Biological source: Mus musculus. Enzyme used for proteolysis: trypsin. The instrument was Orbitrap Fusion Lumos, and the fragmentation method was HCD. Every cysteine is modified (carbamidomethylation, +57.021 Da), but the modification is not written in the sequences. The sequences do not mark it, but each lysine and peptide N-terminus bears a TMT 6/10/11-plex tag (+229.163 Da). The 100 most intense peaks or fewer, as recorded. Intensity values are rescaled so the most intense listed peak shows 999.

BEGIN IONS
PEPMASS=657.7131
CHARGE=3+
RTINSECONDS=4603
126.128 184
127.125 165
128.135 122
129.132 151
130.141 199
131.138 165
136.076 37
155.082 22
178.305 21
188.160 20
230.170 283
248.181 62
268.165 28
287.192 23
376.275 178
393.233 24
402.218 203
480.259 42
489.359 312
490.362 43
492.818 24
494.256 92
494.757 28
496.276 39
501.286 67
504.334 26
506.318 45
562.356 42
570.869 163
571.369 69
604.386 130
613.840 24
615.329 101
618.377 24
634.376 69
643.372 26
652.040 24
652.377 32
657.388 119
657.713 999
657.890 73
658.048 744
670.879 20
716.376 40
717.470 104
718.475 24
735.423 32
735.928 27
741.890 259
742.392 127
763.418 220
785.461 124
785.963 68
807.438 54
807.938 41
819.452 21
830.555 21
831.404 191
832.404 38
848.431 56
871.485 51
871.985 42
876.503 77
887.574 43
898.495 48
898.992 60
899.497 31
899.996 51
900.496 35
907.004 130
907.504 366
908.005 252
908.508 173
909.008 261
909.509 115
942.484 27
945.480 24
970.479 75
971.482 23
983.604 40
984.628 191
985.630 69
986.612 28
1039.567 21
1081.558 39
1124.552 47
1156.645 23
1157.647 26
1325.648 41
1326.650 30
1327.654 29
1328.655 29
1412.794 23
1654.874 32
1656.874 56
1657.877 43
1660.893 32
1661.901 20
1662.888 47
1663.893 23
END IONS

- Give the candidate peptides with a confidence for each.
  GDVNTDRPGLLDLK, 0.99

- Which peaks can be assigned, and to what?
  376.275 = y(1), 489.359 = y(2), 604.386 = y(3), 717.470 = y(4), 830.555 = y(5), 887.574 = y(6), 984.628 = y(7), 492.818 = y(7)++, 570.869 = y(8)++, 785.461 = y(12)++, 287.192 = b(1), 402.218 = b(2), 501.286 = b(3), 615.329 = b(4), 716.376 = b(5), 831.404 = b(6), 494.256 = b(7)++, 741.890 = b(12)++, 562.356 = y(8)-NH3++, 970.479 = b(7)-NH3, 1124.552 = b(9)-NH3, 652.040 = p-NH3+++, 657.713 = p+++, 155.082 = internal-PG, 268.165 = internal-PGL, 496.276 = internal-PGLLD, 230.170 = tag ion, 126.128 = reporter, 127.125 = reporter, 128.135 = reporter, 129.132 = reporter, 130.141 = reporter, 131.138 = reporter, 490.362 = y(2) M+1, 494.757 = b(7)++ M+1, 571.369 = y(8)++ M+1, 652.377 = p-NH3+++ M+1, 658.048 = p+++ M+1, 718.475 = y(4) M+1, 742.392 = b(12)++ M+1, 785.963 = y(12)++ M+1, 832.404 = b(6) M+1, 971.482 = b(7)-NH3 M+1, 985.630 = y(7) M+1

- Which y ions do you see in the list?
  y1, y2, y3, y4, y5, y6, y7, y8 and y12.

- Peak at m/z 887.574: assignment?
  m/z 887.574 = y(6); the last 6 residues (GLLDLK), charge 1+.

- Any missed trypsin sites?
  The peptide contains none.

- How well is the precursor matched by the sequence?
  The expected m/z is 657.7140, making the error -1.4 ppm.